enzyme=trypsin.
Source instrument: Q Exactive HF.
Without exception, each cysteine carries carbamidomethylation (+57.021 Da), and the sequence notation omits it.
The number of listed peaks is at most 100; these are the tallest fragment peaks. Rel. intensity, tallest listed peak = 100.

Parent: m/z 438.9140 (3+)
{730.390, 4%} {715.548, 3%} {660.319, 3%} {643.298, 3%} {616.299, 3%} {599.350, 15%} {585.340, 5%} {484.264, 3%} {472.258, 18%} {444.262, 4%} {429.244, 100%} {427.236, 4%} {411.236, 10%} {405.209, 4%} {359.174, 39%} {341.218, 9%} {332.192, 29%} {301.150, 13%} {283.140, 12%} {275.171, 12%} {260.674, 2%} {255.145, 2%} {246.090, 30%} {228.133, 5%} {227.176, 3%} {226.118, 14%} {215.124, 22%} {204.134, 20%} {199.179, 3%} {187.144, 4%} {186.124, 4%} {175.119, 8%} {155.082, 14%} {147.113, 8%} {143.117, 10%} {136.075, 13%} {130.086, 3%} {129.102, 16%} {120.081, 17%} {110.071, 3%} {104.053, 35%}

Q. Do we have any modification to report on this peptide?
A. No modification to report.

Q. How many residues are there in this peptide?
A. Number of residues: 13.

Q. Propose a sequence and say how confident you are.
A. MNLLIMGLPGAGK (confidence 99%)

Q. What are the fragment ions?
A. 104.053 is M immonium; 129.102 is y1-H2O; 130.086 is y1-NH3; 147.113 is y1; 155.082 is internal-PG; 186.124 is y2-H2O; 199.179 is internal-LL-CO; 204.134 is y2; 215.124 is y5++; 226.118 is internal-PGA; 227.176 is internal-LL; 228.133 is internal-NL; 246.090 is b2; 275.171 is y3; 283.140 is internal-PGAG; 332.192 is y4; 341.218 is internal-NLL; 359.174 is b3; 429.244 is y5; 444.262 is a4; 472.258 is b4; 585.340 is b5; 599.350 is y7; 730.390 is y8

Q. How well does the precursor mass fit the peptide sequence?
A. The error is +0.2 ppm, given a calculated m/z of 438.9139.

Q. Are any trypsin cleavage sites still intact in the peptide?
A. Missed cleavages: none.